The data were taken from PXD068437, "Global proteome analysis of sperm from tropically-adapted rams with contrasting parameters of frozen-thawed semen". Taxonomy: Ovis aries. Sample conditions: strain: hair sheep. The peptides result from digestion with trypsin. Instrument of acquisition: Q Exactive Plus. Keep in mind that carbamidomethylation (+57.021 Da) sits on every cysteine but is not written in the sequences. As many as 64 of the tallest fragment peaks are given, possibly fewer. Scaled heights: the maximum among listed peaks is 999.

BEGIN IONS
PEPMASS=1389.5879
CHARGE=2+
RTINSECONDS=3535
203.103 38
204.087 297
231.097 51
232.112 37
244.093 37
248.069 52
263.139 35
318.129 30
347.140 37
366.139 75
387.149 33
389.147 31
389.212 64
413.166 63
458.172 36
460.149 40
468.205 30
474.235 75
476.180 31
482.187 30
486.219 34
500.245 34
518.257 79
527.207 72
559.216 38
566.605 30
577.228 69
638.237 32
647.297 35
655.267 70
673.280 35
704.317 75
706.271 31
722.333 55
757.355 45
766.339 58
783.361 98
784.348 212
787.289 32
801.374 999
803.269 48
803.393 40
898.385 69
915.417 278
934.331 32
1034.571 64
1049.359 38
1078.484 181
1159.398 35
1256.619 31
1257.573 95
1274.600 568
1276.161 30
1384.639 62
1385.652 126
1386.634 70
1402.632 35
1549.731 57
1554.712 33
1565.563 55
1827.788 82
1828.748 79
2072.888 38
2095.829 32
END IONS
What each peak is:
  801.374 y7
  1274.600 y11
  915.417 y8
  784.348 y7-NH3
  1078.484 y9
  1385.652 y12-NH3
  783.361 y7-H2O
  1257.573 y11-NH3
  1827.788 y15
  518.257 y4
  474.235 int. PVYN
  704.317 y6
  527.207 int. PGEEN
  655.267 int. PGEENQ
  577.228 b5
  898.385 y8-NH3
  389.212 y3
  413.166 int. PGEE
  1384.639 y12-H2O
  1549.731 y13
  248.069 int. SC
  231.097 b2
  460.149 b4-H2O
  1049.359 b9-NH3
  559.216 b5-H2O
  203.103 a2
  2072.888 y17
  244.093 int. EN
  347.140 int. SCV
  1402.632 y12
  647.297 y5
  263.139 int. VY
  500.245 y4-H2O
  934.331 b8-NH3
  706.271 b6
  389.147 int. CVE
  476.180 int. ESCV
  318.129 b3
Rank 1: TESCVENMDYFQPVYNPGEENQK, 0.99
Modifications: only the fixed ones
Calculated mass: 2777.1585 Da
Mass error: +1.0 ppm
Explained intensity: 75%
Cleavages seen: 15 of 22
Taxon: Ovis aries
Neutral mass: 2777.161 Da
Residues the ladder does not order: T1-E2, C4-V5, N7-M8, D9-Y10, P13-V14, N21-K23